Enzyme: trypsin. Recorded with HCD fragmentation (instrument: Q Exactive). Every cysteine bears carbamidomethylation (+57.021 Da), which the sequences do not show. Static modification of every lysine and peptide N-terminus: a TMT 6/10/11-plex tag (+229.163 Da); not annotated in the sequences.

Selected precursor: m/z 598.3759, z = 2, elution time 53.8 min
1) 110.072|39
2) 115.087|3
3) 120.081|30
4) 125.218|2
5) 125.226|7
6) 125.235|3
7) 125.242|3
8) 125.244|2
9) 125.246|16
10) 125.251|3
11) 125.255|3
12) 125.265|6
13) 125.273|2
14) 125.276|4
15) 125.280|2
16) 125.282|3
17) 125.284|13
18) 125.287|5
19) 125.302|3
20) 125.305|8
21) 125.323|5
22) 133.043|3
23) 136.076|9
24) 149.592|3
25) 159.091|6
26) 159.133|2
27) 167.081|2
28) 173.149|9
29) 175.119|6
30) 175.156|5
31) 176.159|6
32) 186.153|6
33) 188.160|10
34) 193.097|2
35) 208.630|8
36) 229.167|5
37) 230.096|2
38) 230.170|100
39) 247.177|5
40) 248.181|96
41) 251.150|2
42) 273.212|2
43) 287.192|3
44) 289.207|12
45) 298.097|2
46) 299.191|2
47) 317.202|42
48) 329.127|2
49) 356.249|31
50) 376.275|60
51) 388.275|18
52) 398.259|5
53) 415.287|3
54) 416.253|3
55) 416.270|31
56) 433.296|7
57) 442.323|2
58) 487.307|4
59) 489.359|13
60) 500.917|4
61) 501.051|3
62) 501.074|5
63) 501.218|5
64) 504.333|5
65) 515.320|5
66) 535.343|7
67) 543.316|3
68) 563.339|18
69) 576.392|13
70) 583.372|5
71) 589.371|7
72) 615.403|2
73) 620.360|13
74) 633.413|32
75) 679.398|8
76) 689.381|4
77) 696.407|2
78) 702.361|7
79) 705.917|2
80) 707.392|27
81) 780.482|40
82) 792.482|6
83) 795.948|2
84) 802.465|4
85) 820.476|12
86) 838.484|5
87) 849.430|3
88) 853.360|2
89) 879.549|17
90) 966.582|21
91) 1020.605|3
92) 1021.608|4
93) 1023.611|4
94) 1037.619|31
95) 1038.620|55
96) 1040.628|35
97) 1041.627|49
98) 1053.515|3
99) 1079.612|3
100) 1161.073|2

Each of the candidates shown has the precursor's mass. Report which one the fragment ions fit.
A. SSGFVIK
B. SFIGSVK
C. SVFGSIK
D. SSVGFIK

It's C: SVFGSIK. The b and y ion matches total 6 for A, 4 for B, 12 for C and 6 for D.

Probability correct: 99%
Peak annotations: F immonium 120.081, cleaved tag 230.170, a1 289.207, b1 317.202, y1 376.275, a2 388.275, b2-H2O 398.259, b2 416.270, y2 489.359, a3 535.343, b3 563.339, y3 576.392, p-H2O²⁺ 589.371, y4-H2O 615.403, b4 620.360, y4 633.413, a5 679.398, b5-H2O 689.381, b5 707.392, y5 780.482, a6 792.482, b6-H2O 802.465, b6 820.476, y6 879.549